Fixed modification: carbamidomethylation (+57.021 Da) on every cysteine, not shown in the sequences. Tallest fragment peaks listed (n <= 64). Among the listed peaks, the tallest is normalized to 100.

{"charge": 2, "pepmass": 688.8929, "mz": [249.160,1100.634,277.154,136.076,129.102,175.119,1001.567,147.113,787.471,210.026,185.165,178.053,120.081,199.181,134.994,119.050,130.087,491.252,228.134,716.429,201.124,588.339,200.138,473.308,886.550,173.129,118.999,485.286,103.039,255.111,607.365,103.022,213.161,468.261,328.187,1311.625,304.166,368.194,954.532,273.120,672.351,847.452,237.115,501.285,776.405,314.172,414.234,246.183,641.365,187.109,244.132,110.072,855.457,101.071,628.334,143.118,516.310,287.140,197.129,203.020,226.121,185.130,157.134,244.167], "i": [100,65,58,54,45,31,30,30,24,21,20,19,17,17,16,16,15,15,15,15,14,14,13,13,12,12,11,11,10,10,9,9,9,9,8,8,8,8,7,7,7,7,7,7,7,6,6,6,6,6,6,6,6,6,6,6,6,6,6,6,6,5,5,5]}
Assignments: 147.113 = y1 +K | 246.183 = y2 +V | 473.308 = y4 +IN | 588.339 = y5 +D | 716.429 = y6 +K | 787.471 = y7 +A | 886.550 = y8 +V | 1001.567 = y9 +D | 501.285 = y9++ | 1100.634 = y10 +V | 607.365 = y11++ +I | 277.154 = b2 +YI | 491.252 = b4 +VD | 129.102 = y1-H2O | 130.087 = y1-NH3 | 249.160 = a2 | 185.165 = internal-IV-CO | 200.138 = internal-AK | 213.161 = internal-IV | 228.134 = internal-IN | 244.132 = internal-KD | 314.172 = internal-VDV | 328.187 = internal-IVD | 414.234 = internal-DVAK | 136.076 = Imm-Y
Best match: YIVDVAKDINVK
Confidence: 0.99
Other candidates: none close
Modifications: none
Calculated monoisotopic mass: 1375.7711 Da
Mass error: +0.1 ppm
Share of listed intensity explained: 61%
Cleavages seen: 10 of 11
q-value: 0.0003
Observed mass: 1375.771 Da

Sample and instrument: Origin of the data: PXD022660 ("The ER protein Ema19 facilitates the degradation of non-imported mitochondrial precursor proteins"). The study covers Chlamydomonas reinhardtii and Saccharomyces cerevisiae. Sample details: material: cell lysate; medium: full medium with 2% glucose; extract: GFP-Trap co-immunoprecipitation, on-bead tryptic digest. Protein cleavage by trypsin. The spectra were recorded on Q Exactive HF. Note that fragments of known charge are reported as if singly charged.